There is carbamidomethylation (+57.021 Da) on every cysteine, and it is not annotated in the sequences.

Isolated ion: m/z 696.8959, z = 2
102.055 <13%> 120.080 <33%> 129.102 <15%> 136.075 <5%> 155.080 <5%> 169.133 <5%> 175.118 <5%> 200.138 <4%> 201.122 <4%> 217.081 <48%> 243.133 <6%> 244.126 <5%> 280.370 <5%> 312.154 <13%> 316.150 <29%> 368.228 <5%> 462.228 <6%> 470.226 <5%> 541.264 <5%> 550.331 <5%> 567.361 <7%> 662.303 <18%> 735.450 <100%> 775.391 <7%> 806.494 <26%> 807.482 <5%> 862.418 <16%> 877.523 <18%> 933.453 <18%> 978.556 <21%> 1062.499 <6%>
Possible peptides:
#1 SEVVTAAPAPPVVR, probability 99%
Chemical formula: C62H105N17O19
Precursor mass error: -0.0 ppm
Matched intensity: 57%
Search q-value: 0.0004
Precursor neutral mass: 1391.777 Da
Residues whose order the peaks leave open: S1-E2, V4-T5, P8-A9, P10-V13
Marked peaks: 735.450 y7 | 217.081 b2 | 316.150 b3 | 806.494 y8 | 877.523 y9 | 102.055 imm E | 567.361 y5 | 368.228 y7^2 | 175.118 y1 | 550.331 y5-17 | 244.126 internal TAA | 201.122 internal VT

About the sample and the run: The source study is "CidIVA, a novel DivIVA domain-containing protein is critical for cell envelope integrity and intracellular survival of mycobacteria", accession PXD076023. FLAG immunoprecipitation from cell lysates; reduction with TCEP, alkylation with iodoacetamide, trypsin digestion 16 h at 37 °C, C18 cleanup; LC-MS/MS on Orbitrap, Proteome Discoverer results. Sample details: organism: Mycobacterium smegmatis; material: cell lysate immunoprecipitate; treatment: anti-FLAG pull-down; time: 12 h growth. Proteins were proteolysed with trypsin. These are HCD spectra acquired on orbitrap.